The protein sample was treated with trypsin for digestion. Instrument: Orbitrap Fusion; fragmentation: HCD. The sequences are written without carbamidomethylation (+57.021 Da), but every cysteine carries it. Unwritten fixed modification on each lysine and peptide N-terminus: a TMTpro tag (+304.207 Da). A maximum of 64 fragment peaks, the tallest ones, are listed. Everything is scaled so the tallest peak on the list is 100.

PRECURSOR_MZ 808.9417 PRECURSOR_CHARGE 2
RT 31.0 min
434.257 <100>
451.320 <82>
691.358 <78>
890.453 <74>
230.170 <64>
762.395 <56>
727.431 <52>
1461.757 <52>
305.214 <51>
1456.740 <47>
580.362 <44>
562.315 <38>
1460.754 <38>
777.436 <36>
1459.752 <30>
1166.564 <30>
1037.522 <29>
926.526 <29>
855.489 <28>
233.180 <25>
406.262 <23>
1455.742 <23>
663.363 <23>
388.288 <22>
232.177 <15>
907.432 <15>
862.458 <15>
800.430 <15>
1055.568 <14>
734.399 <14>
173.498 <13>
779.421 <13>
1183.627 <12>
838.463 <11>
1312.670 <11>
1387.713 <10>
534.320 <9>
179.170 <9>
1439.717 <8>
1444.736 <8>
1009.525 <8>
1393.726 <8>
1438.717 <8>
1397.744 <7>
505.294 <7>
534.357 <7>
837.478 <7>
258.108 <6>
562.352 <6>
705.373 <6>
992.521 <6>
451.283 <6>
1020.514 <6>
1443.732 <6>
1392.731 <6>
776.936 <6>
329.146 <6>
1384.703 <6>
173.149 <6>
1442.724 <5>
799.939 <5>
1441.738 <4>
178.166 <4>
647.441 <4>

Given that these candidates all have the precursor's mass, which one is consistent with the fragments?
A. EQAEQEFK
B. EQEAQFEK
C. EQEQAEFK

B, peptide EQEAQFEK. Count of matched b and y ions: 10 for A, 14 for B and 10 for C.

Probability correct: 99%
Assignments: internal QE (258.11), cleaved tag (305.21), internal QEA (329.15), a1 (406.26), b1 (434.26), y1 (451.32), a2 (534.32), b2 (562.32), y2-H2O (562.35), y2 (580.36), a3 (663.36), b3 (691.36), y3 (727.43), a4 (734.40), b4 (762.40), parent-H2O++ (799.94), parent-NH3++ (800.43), y4-H2O (837.48), y4-NH3 (838.46), y4 (855.49), a5 (862.46), b5 (890.45), y5 (926.53), a6 (1009.53), b6 (1037.52), y6 (1055.57), b7 (1166.56), y7 (1183.63)